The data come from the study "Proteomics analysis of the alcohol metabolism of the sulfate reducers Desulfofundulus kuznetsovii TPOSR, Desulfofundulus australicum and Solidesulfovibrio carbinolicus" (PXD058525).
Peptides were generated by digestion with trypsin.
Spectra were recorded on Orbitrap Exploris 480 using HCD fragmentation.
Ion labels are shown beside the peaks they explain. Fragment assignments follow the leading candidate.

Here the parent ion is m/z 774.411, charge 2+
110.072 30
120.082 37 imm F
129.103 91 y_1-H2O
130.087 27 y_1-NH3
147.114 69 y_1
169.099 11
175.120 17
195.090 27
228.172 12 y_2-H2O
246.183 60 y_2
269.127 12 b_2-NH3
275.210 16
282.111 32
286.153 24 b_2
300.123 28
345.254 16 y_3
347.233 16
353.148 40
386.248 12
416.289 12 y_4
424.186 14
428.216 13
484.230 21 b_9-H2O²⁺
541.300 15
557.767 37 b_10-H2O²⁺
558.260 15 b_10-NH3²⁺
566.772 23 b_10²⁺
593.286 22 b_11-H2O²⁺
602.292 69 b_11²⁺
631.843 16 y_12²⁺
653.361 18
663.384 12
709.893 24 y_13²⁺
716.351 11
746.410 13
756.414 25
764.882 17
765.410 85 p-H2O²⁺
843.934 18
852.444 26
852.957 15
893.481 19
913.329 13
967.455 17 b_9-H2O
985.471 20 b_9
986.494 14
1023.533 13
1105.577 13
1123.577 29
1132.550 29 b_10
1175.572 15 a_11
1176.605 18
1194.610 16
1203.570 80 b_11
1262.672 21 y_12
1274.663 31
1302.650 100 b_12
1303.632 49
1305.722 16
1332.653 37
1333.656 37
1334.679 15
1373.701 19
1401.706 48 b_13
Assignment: ERPGEELSSFAVVK
Estimated probability: 99%
Calculated mass: 1546.7991 Da
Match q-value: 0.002
Protein match: Hydrophobe/amphiphile efflux-1 family RND transporter (C3Y92_13040, A0A4P6HPS4)
Observed mass: 1546.807 Da